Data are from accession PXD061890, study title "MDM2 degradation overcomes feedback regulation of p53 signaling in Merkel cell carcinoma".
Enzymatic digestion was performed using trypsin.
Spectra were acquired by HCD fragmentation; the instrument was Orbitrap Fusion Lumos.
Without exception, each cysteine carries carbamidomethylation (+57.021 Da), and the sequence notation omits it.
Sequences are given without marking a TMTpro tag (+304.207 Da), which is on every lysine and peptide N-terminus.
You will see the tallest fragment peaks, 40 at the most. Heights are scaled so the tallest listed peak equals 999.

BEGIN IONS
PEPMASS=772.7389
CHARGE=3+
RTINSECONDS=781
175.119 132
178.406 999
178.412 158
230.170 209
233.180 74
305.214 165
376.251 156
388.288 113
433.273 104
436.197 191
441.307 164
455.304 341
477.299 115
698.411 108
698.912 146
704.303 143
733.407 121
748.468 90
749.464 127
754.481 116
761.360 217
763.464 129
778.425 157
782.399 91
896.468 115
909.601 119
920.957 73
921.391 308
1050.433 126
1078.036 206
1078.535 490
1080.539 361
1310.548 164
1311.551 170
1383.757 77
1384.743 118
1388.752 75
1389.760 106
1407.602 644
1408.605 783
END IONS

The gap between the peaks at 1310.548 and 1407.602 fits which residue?
The peaks are 97.054 apart, matching proline (P) with residue mass 97.053.

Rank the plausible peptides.
ATKPPYECPVETCR [0.99]

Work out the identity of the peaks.
y1 175.119 | y3 436.197 | y6 761.360 | y7 921.391 | y8 1050.433 | y10 1310.548 | y11 1407.602 | y11++ 704.303 | b1 376.251 | b2 477.299 | b3 909.601 | b3++ 455.304 | b7++ 698.411 | b8++ 778.425 | cleaved tag 305.214 | b7++ iso1 698.912 | y10 iso1 1311.551 | y11 iso1 1408.605

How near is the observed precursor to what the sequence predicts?
The error is +2.1 ppm relative to the theoretical m/z of 772.7372.

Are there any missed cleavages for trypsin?
It has none.

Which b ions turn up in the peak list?
b1, b2, b3, b7 and b8.